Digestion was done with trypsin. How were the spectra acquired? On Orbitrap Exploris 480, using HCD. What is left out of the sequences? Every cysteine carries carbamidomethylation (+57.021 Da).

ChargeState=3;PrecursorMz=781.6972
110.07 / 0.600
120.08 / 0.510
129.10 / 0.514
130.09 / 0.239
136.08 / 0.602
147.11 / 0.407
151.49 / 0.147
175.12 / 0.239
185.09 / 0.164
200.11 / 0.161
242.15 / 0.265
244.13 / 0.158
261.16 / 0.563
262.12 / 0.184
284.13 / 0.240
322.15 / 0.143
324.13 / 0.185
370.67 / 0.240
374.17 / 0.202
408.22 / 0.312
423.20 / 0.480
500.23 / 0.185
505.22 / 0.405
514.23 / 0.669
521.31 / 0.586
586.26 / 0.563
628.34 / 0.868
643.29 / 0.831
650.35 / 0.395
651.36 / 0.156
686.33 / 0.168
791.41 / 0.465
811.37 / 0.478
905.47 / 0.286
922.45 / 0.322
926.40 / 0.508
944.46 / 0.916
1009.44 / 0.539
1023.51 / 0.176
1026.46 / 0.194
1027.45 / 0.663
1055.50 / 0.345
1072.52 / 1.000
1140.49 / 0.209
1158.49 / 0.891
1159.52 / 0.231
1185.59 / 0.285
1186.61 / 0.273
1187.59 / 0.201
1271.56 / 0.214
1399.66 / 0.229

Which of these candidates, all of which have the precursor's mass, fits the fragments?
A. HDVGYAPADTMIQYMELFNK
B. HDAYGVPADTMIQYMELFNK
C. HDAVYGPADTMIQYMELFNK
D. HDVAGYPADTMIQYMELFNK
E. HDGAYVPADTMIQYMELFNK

C
Matching b and y ions: 17 for A, 18 for B, 20 for C, 18 for D and 17 for E.

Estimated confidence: high
Ions assigned: 147.11 [y1], 261.16 [y2], 408.22 [y3], 521.31 [y4], 650.35 [y5], 944.46 [y7], 1072.52 [y8], 1185.59 [y9], 324.13 [b3], 423.20 [b4], 586.26 [b5], 643.29 [b6], 322.15 [b6++], 370.67 [b7++], 811.37 [b8], 926.40 [b9], 1027.45 [b10], 514.23 [b10++], 1158.49 [b11], 1271.56 [b12], 129.10 [y1-H2O], 130.09 [y1-NH3], 244.13 [y2-NH3], 1055.50 [y8-NH3], 1399.66 [y11-H2O], 1009.44 [b10-H2O], 505.22 [b10-H2O++], 1140.49 [b11-H2O], 242.15 [int. IQ], 262.12 [int. FN], 284.13 [int. PAD], 374.17 [int. MEL], 110.07 [imm(H)], 120.08 [imm(F)], 136.08 [imm(Y)]